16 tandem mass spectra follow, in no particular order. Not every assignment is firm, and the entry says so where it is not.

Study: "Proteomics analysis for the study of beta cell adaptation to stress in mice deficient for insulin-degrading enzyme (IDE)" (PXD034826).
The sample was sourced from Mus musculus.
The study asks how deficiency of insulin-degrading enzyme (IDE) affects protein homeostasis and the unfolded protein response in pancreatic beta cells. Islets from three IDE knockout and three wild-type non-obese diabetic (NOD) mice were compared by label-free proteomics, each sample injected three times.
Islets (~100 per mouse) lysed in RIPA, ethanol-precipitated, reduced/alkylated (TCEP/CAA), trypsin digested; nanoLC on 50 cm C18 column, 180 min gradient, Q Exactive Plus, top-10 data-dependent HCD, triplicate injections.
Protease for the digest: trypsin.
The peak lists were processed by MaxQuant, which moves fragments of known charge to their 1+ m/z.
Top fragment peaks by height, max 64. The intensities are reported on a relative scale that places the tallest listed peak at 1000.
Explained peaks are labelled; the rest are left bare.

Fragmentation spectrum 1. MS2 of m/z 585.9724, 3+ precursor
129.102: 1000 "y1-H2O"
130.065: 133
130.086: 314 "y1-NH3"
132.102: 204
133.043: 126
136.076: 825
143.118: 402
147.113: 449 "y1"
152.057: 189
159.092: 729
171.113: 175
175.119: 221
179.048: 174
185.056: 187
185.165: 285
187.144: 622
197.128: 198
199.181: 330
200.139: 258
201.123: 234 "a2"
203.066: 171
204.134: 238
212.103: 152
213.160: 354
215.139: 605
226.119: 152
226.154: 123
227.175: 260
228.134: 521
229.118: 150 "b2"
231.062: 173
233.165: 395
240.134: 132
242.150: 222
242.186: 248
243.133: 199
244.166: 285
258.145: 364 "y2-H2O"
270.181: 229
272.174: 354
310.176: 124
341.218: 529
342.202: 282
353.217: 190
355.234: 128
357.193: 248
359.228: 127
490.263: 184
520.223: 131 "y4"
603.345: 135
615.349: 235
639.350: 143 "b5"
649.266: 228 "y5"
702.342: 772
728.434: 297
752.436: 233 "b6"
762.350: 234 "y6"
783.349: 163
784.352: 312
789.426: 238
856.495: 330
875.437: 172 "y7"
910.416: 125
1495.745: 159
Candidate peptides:
1. DIK[+57.0215]PQLELIEDEEK (speculative, 20%)
2. [+57.0215]-DIKPQLELIEDEEK (speculative, 15%)

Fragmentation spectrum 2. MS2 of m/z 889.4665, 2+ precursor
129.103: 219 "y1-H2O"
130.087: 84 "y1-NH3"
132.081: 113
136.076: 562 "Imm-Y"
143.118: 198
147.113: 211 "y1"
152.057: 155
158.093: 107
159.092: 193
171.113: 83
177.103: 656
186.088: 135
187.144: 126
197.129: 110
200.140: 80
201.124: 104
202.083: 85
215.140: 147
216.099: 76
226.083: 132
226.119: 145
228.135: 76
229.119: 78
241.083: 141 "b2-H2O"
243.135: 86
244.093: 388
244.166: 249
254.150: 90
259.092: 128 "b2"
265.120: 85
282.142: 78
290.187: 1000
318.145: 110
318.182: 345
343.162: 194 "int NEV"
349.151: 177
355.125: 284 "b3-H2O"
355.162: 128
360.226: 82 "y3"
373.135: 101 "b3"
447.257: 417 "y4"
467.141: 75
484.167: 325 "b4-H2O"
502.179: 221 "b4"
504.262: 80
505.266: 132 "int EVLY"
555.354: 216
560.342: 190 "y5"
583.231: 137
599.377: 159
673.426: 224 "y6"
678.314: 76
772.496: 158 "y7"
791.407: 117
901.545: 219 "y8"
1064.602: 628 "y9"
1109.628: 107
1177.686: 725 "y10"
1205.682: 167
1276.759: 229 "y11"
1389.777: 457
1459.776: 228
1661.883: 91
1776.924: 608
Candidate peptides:
1. EENEVLYEVLISNVK (firm, 99%)
Matched intensity: 40%
Backbone bonds with an ion: 12 of 14
Taxon: Mus musculus

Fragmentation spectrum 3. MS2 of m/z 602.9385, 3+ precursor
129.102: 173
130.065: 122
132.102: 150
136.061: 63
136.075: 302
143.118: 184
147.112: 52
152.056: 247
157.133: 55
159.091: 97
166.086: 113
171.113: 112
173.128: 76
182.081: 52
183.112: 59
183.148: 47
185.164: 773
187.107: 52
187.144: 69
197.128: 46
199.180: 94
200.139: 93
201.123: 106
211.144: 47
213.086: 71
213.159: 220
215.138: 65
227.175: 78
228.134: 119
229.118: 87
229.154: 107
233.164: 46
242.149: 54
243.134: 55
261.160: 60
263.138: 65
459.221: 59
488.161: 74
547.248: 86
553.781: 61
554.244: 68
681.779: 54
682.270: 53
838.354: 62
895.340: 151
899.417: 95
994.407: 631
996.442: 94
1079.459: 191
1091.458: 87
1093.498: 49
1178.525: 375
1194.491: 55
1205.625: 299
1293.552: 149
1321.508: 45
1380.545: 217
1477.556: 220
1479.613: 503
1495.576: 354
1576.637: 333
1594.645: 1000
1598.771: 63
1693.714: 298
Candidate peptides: no peptide assigned

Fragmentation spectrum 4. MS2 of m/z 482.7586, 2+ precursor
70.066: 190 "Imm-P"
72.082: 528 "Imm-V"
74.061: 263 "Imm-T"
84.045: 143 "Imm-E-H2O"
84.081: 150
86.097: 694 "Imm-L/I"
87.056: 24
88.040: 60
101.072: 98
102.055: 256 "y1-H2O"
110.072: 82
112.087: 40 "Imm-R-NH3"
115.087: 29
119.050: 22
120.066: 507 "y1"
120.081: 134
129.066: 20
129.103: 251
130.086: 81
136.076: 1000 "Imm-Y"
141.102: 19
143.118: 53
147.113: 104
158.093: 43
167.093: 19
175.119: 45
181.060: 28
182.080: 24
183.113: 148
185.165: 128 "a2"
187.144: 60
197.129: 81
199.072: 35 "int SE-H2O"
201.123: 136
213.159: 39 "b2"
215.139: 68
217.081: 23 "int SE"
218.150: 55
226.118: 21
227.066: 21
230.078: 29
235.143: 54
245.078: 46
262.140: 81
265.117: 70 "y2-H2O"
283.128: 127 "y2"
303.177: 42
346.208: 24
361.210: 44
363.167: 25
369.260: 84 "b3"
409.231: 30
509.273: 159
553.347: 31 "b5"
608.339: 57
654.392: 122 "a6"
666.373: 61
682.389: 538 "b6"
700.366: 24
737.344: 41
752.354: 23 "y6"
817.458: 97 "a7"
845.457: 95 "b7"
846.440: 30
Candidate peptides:
1. VLRPSEYT (good, 90%)
Matched intensity: 66%
Backbone bonds with an ion: 5 of 7
Taxon: Mus musculus

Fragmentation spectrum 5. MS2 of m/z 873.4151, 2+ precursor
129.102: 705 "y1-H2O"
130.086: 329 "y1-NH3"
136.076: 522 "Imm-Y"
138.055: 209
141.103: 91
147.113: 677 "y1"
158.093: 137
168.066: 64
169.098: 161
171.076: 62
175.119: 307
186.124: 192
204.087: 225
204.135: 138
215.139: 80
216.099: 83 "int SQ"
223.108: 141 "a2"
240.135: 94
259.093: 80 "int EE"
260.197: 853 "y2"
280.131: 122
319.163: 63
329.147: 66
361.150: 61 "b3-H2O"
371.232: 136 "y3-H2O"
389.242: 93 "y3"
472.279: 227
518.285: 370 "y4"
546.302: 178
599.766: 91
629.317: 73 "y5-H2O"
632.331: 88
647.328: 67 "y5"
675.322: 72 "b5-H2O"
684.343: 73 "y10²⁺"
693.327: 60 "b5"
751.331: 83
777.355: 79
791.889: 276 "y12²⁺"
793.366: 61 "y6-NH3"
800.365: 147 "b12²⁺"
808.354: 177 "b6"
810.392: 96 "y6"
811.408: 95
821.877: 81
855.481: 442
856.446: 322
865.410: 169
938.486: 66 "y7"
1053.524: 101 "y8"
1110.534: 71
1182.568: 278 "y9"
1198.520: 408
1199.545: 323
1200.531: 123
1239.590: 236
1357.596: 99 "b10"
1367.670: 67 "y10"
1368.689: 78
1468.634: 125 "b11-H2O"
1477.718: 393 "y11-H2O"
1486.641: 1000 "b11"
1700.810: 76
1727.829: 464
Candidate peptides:
1. YSQK[+57.0215]EDKYEEEIK (tentative, 40%)
2. YSQKE[+57.0215]DKYEEEIK (speculative, 30%)

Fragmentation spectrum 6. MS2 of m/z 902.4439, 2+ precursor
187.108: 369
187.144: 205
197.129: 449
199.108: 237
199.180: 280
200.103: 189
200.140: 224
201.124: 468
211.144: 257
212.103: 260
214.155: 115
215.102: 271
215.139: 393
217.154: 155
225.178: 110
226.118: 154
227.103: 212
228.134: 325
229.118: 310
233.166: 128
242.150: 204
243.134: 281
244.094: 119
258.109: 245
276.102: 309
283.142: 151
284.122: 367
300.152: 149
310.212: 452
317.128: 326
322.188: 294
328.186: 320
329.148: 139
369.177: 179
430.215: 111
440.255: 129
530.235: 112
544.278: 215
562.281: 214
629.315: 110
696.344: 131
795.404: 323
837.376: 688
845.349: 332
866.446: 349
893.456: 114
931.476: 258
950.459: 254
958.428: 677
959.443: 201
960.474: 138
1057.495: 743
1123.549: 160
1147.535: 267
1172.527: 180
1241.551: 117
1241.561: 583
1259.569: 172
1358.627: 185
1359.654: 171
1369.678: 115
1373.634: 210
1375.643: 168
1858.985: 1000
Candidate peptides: none found

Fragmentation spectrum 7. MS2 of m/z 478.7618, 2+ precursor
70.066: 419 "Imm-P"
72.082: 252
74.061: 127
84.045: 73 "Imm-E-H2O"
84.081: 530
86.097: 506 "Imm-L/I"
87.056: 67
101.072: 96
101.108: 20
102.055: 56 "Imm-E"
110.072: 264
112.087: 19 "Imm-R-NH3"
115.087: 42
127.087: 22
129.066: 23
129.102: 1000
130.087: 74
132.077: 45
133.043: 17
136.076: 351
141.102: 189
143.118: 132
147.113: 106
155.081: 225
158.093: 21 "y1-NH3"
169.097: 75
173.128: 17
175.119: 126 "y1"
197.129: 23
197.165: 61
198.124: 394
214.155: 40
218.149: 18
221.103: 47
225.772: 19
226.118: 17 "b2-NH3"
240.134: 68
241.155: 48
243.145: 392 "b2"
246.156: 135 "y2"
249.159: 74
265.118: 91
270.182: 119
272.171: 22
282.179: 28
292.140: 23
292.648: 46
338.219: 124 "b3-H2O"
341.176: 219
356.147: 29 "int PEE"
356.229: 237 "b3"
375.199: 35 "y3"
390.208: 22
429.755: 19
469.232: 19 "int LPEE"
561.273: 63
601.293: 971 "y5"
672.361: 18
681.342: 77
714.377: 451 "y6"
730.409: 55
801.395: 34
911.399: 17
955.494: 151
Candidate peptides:
1. GK[+57.0215]LPEEAR (tentative, 40%)
2. [+57.0215]-GKLPEEAR (speculative, 15%)

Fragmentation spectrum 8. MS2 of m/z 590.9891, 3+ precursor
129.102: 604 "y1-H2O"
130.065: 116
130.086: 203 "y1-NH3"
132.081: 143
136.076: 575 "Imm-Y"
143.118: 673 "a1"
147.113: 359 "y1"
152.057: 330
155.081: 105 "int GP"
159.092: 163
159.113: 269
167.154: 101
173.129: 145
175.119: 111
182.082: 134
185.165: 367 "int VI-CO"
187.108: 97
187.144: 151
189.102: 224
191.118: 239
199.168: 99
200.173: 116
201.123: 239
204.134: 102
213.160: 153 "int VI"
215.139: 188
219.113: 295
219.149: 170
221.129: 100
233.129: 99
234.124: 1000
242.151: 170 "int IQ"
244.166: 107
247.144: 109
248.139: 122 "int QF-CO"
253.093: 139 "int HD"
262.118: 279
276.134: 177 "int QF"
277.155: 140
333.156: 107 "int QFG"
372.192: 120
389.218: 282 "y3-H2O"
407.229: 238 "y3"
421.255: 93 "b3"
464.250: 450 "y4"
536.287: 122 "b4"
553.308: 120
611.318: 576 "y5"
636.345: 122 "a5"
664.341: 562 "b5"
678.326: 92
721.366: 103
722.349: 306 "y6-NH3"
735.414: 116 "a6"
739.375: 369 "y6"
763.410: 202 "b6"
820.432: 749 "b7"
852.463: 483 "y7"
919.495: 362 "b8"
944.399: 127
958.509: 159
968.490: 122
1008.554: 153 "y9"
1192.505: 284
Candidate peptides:
1. [+57.0215]-LLHDQVGVIQFGPYK (speculative, 35%)
2. LLH[+57.0215]DQVGVIQFGPYK (speculative, 35%)

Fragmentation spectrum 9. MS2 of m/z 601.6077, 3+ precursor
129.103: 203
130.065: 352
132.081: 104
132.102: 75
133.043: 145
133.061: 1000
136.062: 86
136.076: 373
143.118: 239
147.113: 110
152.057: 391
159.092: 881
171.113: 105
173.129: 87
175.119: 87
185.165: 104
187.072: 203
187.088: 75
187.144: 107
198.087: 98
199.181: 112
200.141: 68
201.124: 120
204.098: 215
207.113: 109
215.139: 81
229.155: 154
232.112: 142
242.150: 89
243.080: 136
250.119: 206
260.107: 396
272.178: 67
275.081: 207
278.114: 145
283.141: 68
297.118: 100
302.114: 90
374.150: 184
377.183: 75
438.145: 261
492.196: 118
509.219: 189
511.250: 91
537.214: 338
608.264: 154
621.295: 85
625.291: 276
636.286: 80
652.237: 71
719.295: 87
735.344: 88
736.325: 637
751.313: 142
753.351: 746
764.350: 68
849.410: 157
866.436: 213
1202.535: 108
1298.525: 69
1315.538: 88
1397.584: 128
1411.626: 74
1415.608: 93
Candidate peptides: none found

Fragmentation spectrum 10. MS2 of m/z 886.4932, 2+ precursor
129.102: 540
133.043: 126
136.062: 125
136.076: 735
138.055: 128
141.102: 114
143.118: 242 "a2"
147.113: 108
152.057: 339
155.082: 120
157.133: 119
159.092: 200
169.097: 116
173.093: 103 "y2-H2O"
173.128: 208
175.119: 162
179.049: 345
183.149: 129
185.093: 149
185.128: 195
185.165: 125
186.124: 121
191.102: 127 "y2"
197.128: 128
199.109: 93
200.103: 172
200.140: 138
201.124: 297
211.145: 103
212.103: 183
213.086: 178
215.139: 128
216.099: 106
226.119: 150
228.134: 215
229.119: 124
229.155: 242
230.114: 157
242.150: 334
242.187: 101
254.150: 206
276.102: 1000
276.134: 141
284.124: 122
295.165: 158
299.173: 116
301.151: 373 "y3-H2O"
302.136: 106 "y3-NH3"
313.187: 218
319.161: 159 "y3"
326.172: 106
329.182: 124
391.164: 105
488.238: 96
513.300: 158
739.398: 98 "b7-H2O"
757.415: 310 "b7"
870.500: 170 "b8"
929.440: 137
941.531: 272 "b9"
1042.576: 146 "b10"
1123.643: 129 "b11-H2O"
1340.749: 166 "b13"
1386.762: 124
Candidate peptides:
1. LGKEETVLATVQALQTA (good, 90%)
Matched intensity: 20%
Backbone bonds with an ion: 7 of 16
Taxon: Mus musculus

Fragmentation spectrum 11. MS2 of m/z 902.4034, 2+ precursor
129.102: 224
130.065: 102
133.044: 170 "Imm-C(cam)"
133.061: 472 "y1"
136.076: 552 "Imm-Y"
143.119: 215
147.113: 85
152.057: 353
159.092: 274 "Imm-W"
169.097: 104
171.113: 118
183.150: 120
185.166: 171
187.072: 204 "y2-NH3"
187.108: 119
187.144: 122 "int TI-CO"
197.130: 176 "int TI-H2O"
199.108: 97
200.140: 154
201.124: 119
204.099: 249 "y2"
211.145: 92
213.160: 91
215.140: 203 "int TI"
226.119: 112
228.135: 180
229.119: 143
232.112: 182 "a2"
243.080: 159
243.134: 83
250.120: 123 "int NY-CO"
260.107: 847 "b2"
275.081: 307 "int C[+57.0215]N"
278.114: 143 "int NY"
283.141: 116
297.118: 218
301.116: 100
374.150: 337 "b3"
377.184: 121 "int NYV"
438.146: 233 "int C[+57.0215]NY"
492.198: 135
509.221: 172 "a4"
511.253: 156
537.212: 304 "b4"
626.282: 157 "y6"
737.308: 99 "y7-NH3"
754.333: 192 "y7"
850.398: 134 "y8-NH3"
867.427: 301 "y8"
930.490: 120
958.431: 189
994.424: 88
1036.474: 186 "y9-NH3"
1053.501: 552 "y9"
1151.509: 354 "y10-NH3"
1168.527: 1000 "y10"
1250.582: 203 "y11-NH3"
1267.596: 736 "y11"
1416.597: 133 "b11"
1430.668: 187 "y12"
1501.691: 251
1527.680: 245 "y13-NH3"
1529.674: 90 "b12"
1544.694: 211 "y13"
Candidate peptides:
1. VC[+57.0215]NYVDWIQDTIAAN with a sodium ion in place of a proton (+21.982 Da) (unlocalised) (good, 90%)

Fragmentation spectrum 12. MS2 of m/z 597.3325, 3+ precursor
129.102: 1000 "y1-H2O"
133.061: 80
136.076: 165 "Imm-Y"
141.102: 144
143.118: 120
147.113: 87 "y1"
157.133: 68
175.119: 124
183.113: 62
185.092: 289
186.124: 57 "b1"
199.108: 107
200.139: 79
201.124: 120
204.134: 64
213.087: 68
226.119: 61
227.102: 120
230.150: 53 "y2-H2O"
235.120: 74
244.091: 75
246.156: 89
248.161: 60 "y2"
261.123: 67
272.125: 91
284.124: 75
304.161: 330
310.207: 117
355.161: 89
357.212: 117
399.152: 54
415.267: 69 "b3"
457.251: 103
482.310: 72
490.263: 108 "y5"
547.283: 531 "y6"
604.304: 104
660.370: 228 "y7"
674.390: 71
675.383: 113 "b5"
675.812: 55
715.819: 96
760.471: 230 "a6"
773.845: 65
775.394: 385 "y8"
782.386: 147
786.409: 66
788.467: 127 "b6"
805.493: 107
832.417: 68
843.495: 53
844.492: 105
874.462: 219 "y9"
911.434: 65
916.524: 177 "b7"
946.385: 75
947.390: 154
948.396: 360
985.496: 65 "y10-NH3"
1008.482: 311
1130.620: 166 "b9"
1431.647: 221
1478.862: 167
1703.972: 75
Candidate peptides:
1. [+57.0215]-KTKPYIQVDIGGGQTK (tentative, 45%)
2. K[+57.0215]TKPYIQVDIGGGQTK (speculative, 15%)
3. KTK[+57.0215]PYIQVDIGGGQTK (speculative, 10%)

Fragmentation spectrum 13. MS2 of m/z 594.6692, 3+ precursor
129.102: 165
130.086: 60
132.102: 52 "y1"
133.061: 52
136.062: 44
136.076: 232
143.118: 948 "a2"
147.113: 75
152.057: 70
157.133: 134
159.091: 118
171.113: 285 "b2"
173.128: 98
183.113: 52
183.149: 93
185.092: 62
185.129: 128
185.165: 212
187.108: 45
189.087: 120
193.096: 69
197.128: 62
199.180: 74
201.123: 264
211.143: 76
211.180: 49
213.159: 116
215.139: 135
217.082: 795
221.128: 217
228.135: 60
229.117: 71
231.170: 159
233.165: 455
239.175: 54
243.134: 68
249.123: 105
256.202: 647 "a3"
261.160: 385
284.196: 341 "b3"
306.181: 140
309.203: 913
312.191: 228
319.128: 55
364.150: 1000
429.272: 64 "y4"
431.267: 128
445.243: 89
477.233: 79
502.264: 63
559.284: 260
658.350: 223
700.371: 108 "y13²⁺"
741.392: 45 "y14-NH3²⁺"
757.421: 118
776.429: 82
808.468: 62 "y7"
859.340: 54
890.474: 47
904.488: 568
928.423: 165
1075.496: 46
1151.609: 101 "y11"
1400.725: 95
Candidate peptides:
1. VALVTFNSAAHNKPSLI (fair, 80%)

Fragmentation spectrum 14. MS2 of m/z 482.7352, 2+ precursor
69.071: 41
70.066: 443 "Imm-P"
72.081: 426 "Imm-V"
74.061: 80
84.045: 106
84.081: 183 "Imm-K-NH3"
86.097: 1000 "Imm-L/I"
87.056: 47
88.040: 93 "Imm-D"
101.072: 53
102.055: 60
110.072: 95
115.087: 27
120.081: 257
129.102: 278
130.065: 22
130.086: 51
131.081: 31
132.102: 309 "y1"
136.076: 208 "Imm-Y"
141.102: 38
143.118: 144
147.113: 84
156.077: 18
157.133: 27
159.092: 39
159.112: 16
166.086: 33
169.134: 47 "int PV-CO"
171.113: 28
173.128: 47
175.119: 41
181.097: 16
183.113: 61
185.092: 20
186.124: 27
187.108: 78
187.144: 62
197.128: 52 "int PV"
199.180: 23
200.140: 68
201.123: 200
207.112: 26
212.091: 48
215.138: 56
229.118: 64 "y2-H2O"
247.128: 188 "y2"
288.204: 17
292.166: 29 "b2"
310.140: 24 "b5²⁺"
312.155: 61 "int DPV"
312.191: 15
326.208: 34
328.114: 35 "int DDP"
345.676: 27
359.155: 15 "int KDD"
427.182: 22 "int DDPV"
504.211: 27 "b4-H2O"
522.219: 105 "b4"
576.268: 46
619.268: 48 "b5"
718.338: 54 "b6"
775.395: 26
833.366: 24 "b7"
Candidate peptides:
1. YKDDPVDL (good, 95%)
Matched intensity: 58%
Backbone bonds with an ion: 5 of 7
Taxon: Mus musculus

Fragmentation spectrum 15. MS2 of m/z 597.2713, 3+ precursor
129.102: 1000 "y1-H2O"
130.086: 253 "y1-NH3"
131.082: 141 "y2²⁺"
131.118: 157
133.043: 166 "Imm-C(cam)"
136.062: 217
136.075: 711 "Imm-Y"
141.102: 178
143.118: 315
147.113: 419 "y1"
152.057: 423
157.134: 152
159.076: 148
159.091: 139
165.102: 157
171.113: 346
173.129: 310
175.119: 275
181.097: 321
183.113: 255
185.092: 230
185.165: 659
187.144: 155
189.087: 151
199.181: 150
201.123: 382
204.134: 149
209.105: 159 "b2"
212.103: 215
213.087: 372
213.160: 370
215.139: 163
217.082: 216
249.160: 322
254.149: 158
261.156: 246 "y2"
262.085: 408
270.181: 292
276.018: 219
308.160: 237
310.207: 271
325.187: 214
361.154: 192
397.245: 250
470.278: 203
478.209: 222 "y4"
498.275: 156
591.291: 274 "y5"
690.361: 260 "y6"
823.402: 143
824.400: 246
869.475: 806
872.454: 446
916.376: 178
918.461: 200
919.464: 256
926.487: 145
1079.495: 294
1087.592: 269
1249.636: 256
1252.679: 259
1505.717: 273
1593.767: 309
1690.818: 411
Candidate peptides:
1. HAYC[+57.0215]ENPDIVLC[+57.0215]GNK (good, 90%)
Matched intensity: 22%
Backbone bonds with an ion: 6 of 14
Taxon: Mus musculus

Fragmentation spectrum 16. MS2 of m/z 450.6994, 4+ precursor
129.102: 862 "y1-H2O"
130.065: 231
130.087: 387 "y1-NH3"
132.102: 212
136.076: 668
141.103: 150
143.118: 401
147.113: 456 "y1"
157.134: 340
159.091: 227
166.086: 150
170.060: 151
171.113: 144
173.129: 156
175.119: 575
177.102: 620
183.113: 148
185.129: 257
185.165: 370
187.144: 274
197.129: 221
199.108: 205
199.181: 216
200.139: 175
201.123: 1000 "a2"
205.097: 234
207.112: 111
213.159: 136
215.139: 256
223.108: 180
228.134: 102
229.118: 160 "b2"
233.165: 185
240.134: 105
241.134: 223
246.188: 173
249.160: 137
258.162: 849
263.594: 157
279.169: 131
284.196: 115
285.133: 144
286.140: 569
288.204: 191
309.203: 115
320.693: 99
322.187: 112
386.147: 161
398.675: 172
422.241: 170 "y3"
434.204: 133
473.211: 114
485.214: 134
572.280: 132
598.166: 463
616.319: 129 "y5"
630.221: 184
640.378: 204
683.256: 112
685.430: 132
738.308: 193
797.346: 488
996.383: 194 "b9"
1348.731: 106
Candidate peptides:
1. DLESDIIGDTSGHFQK with a potassium ion in place of a proton (+37.956 Da); the site is not settled (speculative, 30%)